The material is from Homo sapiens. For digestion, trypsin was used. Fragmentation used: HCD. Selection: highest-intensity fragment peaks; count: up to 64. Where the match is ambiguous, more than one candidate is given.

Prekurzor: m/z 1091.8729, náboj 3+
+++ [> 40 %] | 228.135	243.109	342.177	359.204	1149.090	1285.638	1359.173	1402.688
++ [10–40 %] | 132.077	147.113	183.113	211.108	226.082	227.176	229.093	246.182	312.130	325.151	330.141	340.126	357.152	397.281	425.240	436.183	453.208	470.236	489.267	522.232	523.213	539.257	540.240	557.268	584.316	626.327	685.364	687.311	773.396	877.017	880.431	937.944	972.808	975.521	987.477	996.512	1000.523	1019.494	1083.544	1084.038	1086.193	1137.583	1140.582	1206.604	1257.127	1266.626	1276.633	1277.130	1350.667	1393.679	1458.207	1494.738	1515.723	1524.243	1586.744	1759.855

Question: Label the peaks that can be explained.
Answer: {"y1+": 147.113, "b2-NH3+": 211.108, "b2+": 228.135, "internal NN": 229.093, "internal NQ": 243.109, "y2+": 246.182, "internal NQS-H2O": 312.130, "b3-NH3+": 325.151, "internal NQS": 330.141, "b3+": 342.177, "internal NNQ": 357.152, "internal PLVD": 425.240, "b4-NH3+": 453.208, "b4+": 470.236, "y4+": 489.267, "b5-H2O+": 539.257, "b5-NH3+": 540.240, "b5+": 557.268, "y5+": 626.327, "b6-NH3+": 687.311, "y6+": 773.396, "y14++": 880.431, "y15++": 937.944, "y16++": 987.477, "y8+": 1000.523, "y18-H2O++": 1083.544, "y18-NH3++": 1084.038, "parent-NH3+++": 1086.193, "y9+": 1137.583, "y19-NH3++": 1140.582, "y19++": 1149.090, "y20++": 1206.604, "y21++": 1257.127, "y10+": 1266.626, "y22-H2O++": 1276.633, "y22-NH3++": 1277.130, "y22++": 1285.638, "y23-NH3++": 1350.667, "y23++": 1359.173, "y24-H2O++": 1393.679, "y24++": 1402.688, "y25-NH3++": 1458.207, "y12+": 1494.738, "y14+": 1759.855}

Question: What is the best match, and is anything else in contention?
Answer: LNNQSFGTDLPLVDHQVEEHNIFHNEVK - secure